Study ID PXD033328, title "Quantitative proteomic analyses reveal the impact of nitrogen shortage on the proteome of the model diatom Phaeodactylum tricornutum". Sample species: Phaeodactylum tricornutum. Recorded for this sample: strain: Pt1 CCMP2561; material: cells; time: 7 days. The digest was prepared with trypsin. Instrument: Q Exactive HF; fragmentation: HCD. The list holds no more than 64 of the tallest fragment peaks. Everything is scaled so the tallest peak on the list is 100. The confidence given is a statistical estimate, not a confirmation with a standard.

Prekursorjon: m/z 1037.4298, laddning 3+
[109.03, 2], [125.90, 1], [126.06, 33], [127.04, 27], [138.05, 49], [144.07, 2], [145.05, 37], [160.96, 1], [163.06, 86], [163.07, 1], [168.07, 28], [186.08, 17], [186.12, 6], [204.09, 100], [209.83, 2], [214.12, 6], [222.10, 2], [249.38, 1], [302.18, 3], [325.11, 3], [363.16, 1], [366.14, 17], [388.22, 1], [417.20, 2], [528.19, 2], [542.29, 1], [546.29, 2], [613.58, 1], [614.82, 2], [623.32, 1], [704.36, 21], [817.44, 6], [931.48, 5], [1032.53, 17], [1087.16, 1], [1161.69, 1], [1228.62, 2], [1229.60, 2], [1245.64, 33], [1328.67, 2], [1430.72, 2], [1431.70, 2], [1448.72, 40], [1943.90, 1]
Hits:
- N(HexNAc2Hex9)VTNIGTSASGPK (good)
Monoisotopic mass: 3109.2702 Da
Precursor mass error: -0.9 ppm
Share of listed intensity explained: 62%
Protein match: SAP domain-containing protein (PHATRDRAFT_43037, B7FQE7)
Neutral mass: 3109.268 Da
Residues whose order the peaks leave open: N1-V2, G6-T7, S8-A9, S10-K13
Peak annotations:
[109.03, 2] = none, [125.90, 1] = none, [126.06, 33] = none, [127.04, 27] = none, [138.05, 49] = HexNAc fragment oxonium, [144.07, 2] = HexNAc fragment oxonium, [145.05, 37] = none, [160.96, 1] = none, [163.06, 86] = none, [163.07, 1] = none, [168.07, 28] = HexNAc-2H2O oxonium, [186.08, 17] = HexNAc-H2O oxonium, [186.12, 6] = a2, [204.09, 100] = HexNAc oxonium, [209.83, 2] = none, [214.12, 6] = b2, [222.10, 2] = none, [249.38, 1] = none, [302.18, 3] = none, [325.11, 3] = none, [363.16, 1] = none, [366.14, 17] = HexHexNAc oxonium, [388.22, 1] = y4, [417.20, 2] = none, [528.19, 2] = Hex2HexNAc oxonium, [542.29, 1] = b5, [546.29, 2] = y6, [613.58, 1] = none, [614.82, 2] = none, [623.32, 1] = Y0^2, [704.36, 21] = y8, [817.44, 6] = y9, [931.48, 5] = y10, [1032.53, 17] = y11, [1087.16, 1] = none, [1161.69, 1] = none, [1228.62, 2] = none, [1229.60, 2] = none, [1245.64, 33] = Y0, [1328.67, 2] = none, [1430.72, 2] = none, [1431.70, 2] = none, [1448.72, 40] = Y1, [1943.90, 1] = none